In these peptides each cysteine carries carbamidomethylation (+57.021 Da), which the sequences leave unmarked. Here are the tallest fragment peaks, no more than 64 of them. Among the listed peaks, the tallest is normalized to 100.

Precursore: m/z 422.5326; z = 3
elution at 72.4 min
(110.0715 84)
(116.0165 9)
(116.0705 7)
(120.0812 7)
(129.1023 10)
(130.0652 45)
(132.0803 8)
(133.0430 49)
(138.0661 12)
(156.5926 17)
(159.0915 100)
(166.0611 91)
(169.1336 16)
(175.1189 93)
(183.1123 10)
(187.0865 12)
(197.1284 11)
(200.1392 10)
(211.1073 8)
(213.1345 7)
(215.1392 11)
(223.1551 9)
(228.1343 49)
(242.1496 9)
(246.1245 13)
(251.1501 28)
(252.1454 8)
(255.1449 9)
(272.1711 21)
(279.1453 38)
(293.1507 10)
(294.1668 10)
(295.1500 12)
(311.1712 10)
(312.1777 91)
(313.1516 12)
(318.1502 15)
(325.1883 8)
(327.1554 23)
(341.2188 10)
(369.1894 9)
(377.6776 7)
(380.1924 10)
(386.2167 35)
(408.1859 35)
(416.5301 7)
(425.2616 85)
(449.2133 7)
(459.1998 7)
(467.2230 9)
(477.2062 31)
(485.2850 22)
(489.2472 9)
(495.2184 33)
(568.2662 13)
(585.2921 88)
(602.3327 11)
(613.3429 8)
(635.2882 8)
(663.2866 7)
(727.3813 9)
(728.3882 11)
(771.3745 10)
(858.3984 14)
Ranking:
1. [Formyl]-HLESWCIHR (prob. 85%)
Elemental formula: C55H80N18O15S; Calculated monoisotopic mass: 1264.5771 Da; Precursor error: -0.9 ppm; Share of listed intensity explained: 67%; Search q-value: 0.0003; Protein: NADH dehydrogenase [ubiquinone] 1 beta subcomplex subunit 9 (Ndufb9, Q9CQJ8); Protein positions: 26-34; Protein's organism: Mus musculus; Residues the ladder does not order: none
Interpreted peaks: 175.12 y(1), 312.18 y(2), 156.59 y(2)^2, 425.26 y(3), 213.13 y(3)^2, 585.29 y(4), 293.15 y(4)^2, 771.37 y(5), 858.40 y(6), 166.06 b(1), 279.15 b(2), 408.19 b(3), 495.22 b(4), 294.17 y(2)-H2O, 295.15 y(2)-NH3, 568.27 y(4)-NH3, 377.68 y(5)-NH3^2, 477.21 b(4)-H2O, 663.29 b(5)-H2O, 138.07 a(1), 251.15 a(2), 380.19 a(3), 467.22 a(4), 416.53 parent-H2O^3, 110.07 immonium H, 133.04 immonium C(cam), 159.09 immonium W

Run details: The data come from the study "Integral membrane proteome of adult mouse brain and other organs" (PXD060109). Species: Mus musculus. Protein digestion was performed with trypsin.